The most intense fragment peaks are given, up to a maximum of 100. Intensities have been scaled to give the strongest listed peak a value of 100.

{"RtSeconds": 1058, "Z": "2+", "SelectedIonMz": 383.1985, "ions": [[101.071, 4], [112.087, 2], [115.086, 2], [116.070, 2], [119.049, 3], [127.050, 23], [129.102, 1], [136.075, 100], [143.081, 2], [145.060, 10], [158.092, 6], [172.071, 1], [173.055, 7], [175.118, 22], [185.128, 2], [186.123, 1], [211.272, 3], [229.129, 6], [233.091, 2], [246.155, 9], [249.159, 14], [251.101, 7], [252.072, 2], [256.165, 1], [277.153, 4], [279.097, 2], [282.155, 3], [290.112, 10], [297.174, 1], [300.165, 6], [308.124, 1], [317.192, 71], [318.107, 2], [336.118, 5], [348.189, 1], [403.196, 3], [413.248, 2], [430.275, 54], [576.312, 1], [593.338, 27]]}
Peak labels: 112.087 = immonium R-NH3 | 115.086 = internal-AA-CO | 136.075 = immonium Y | 143.081 = internal-AA | 145.060 = a2 | 158.092 = y1-NH3 | 173.055 = b2 | 175.118 = y1 | 185.128 = internal-LA | 229.129 = y2-NH3 | 246.155 = y2 | 249.159 = internal-YL-CO | 251.101 = internal-DY-CO | 256.165 = internal-LAA | 277.153 = internal-YL | 279.097 = internal-DY | 297.174 = y5++ | 300.165 = y3-NH3 | 308.124 = a3 | 317.192 = y3 | 318.107 = b3-H2O | 336.118 = b3 | 348.189 = internal-YLA | 413.248 = y4-NH3 | 430.275 = y4 | 576.312 = y5-NH3 | 593.338 = y5
Hits:
1) GDYLAAR (prob. 0.95)
PTMs: none | Chemical formula: C33H52N10O11 | Matched intensity: 86% | Cleavages seen: 5 of 6 | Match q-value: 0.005 | Protein: Peptidyl-glycine alpha-amidating monooxygenase B-like isoform X1 (LOC116290559, A0A6P8HEP5) | Measured neutral mass: 764.382 Da | Residues the ladder does not order: G1-D2

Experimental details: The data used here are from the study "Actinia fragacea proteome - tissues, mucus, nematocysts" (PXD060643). The sample was obtained from Actinia fragacea. Digestion of the proteins employed trypsin. These spectra were measured on Q Exactive HF.